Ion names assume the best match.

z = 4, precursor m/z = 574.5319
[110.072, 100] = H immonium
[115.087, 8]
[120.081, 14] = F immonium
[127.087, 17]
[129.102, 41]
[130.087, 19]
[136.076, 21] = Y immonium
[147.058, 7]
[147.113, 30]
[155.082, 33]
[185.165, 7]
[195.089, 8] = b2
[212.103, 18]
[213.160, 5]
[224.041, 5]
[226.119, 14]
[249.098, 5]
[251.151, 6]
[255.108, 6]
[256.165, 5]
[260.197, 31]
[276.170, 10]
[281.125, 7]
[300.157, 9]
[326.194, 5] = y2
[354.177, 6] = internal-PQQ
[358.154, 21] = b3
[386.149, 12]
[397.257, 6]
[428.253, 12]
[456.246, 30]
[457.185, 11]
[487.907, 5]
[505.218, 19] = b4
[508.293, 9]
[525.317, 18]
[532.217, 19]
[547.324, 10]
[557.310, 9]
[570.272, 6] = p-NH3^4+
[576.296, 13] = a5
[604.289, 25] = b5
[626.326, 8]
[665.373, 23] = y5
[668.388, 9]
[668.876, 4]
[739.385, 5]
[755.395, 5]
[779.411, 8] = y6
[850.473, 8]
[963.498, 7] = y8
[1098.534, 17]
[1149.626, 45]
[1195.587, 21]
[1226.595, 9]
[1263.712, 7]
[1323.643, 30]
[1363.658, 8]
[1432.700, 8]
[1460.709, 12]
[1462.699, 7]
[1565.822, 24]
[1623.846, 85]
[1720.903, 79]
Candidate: HGYFVPQQFNNPSNPEIHR(+14.02)
Posterior probability: 20%
Other candidates: HGYFVPQQFNNPSNPE(+14.02)IHR [15%]; another sequence or form [65%]
Same sequence; the site is what is uncertain.

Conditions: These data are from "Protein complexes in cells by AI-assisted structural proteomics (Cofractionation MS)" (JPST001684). The analysed material came from Bacillus subtilis subsp. subtilis str. 168. Sample details: strain: 168. Proteins were proteolysed with trypsin. Analysis was carried out on Q Exactive.